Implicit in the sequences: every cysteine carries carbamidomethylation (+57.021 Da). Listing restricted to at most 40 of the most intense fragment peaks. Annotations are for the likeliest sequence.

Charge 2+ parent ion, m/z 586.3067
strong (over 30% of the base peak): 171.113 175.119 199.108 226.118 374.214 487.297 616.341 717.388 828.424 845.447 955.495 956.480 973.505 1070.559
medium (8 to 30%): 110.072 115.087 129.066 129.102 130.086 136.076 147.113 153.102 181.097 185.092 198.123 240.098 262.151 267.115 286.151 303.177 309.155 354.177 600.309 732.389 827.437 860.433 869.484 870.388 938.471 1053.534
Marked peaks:
  175.119 y1+ +R
  303.177 y2+ +Q
  374.214 y3+ +A
  487.297 y4+ +I
  616.341 y5+ +E
  717.388 y6+ +T
  845.447 y7+ +Q
  973.505 y8+ +Q
  1070.559 y9+ +P
  199.108 b2+ +TP
  286.151 y2-NH3+
  827.437 y7-H2O+
  828.424 y7-NH3+
  955.495 y8-H2O+
  956.480 y8-NH3+
  1053.534 y9-NH3+
  181.097 b2-H2O+
  309.155 b3-H2O+
  171.113 a2+
  198.123 PQ-CO internal
  226.118 PQ internal
  354.177 PQQ internal
Putative peptide: TPQQTEIAQR [99%]
Chemical formula: C48H82N16O18
Intensity explained: 74%
Observed mass: 1170.599 Da
Specificity: one end was not made by the enzyme

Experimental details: Species in the dataset: Spodoptera frugiperda and Trichoplusia ni. Recorded for this sample: strain: Sf21; material: cells; extract: tryptic peptides, high pH reversed-phase prefractionated; method: MaxQuant Andromeda peak list, HCD FTMS. Protease: trypsin. The software merged each recognised isotope cluster into one peak at charge 1.